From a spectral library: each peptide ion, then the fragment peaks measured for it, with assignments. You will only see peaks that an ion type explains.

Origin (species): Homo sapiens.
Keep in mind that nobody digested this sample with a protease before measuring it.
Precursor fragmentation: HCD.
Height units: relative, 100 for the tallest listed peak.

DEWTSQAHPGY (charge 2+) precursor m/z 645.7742
(110.071 m/z, 8) = immonium H
(155.082 m/z, 5) = internal PG
(159.092 m/z, 100) = immonium W
(217.082 m/z, 30) = a2
(235.118 m/z, 6) = internal HP
(245.077 m/z, 15) = b2
(336.155 m/z, 30) = y3
(424.196 m/z, 17) = internal SQAH
(431.154 m/z, 7) = b3
(473.215 m/z, 8) = y4
(544.251 m/z, 6) = y5
(759.345 m/z, 42) = y7
(860.389 m/z, 62) = y8
(1046.462 m/z, 27) = y9
Estimated probability: 0.99

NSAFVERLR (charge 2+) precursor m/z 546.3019
(120.081 m/z, 39) = immonium F
(174.088 m/z, 26) = a2
(175.119 m/z, 81) = y1
(202.082 m/z, 45) = b2
(273.119 m/z, 42) = b3
(444.302 m/z, 13) = y3
(445.764 m/z, 15) = y7++
(489.283 m/z, 21) = y8++
(537.296 m/z, 63) = prec-H2O++
(537.791 m/z, 100) = prec-NH3++
(556.321 m/z, 33) = y4-NH3
(655.390 m/z, 40) = y5-NH3
(802.456 m/z, 46) = y6-NH3
(804.403 m/z, 19) = b7
(819.482 m/z, 17) = y6
(873.494 m/z, 33) = y7-NH3
(890.511 m/z, 21) = y7
(917.480 m/z, 21) = b8
Estimated probability: 0.99